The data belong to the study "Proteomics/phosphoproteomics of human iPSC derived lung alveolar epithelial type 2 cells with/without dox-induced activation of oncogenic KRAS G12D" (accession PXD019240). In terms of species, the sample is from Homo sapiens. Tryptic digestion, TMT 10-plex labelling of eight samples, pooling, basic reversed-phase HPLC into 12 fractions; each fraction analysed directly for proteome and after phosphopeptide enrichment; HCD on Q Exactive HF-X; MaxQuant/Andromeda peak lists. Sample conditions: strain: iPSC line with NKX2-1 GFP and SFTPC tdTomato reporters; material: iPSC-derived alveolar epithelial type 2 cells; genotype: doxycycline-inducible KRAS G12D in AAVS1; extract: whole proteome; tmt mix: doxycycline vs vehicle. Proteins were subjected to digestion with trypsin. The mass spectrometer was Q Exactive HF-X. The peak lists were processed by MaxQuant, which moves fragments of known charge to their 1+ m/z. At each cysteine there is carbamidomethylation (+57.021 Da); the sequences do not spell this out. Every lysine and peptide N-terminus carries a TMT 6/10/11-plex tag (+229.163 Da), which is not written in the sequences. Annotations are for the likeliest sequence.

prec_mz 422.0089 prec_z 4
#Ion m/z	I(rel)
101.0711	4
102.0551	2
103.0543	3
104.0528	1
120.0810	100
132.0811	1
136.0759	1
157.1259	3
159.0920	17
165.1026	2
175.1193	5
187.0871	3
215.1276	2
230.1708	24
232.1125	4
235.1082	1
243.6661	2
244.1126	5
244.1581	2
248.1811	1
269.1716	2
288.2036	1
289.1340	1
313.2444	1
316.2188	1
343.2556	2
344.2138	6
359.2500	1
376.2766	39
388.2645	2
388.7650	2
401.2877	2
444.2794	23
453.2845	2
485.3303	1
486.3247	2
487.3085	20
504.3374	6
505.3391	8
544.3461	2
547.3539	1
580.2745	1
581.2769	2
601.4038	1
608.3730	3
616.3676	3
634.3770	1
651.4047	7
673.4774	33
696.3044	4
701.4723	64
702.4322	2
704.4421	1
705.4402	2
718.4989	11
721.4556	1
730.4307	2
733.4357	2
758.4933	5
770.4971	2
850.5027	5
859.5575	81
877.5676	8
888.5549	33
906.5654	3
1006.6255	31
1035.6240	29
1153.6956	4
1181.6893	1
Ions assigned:
- y1, 376.2766
- y2, 504.3374
- y3, 651.4047
- b1, 344.2138
- b2, 701.4723
- b3^2, 444.2794
- b5, 1181.6893
- y1-NH3, 359.2500
- y2-H2O, 486.3247
- y2-NH3, 487.3085
- y2-NH3^2, 244.1581
- y3-NH3, 634.3770
- a1, 316.2188
- a2, 673.4774
- a3, 859.5575
- a5, 1153.6956
- int(KW), 544.3461
- imm(Q), 101.0711
- imm(F), 120.0810
- imm(W), 159.0920
- intact tag, 230.1708
Candidate: NKWFFQK
Match probability: 0.99
Calculated mass: 1684.0069 Da
Precursor error: -0.3 ppm
Intensity explained: 67%
Species: Homo sapiens
Residues the ladder does not order: none